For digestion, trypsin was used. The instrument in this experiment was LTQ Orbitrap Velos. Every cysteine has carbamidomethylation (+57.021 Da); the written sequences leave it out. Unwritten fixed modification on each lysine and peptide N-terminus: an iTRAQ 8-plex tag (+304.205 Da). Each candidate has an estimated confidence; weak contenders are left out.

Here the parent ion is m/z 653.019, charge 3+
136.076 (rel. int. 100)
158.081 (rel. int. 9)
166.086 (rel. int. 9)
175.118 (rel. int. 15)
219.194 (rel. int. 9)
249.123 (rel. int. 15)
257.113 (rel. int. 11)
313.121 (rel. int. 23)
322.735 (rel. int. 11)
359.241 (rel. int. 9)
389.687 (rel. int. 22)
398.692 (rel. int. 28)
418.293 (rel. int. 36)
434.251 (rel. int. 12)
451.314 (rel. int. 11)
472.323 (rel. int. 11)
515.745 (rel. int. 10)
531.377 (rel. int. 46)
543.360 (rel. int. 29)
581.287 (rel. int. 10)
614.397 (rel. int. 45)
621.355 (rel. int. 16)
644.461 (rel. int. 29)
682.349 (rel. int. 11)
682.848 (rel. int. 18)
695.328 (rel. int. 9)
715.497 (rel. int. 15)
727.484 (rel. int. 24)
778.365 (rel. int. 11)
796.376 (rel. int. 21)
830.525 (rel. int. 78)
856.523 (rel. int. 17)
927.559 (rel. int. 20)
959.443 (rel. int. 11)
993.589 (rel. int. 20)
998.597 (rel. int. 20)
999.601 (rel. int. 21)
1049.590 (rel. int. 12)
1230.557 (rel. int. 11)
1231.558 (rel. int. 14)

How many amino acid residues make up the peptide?
It contains 15 residues.

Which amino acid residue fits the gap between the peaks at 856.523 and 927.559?
Observed 71.036, residue mass 71.037, matched to alanine (A).

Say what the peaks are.
175.118: y1
359.241: y3
472.323: y4
543.360: y5
614.397: y6
727.484: y7
856.523: y8
927.559: y9
998.597: y10
434.251: b1
581.287: b2
695.328: b3
796.376: b4
959.443: b5
1230.557: b8
778.365: b4-H2O
136.076: imm. Y
999.601: y10 M+1
1231.558: b8 M+1

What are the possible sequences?
EM[+15.9949]NTYAAEIAALLAR (almost certain, 99%)

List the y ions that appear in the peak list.
y1, y3, y4, y5, y6, y7, y8, y9 and y10.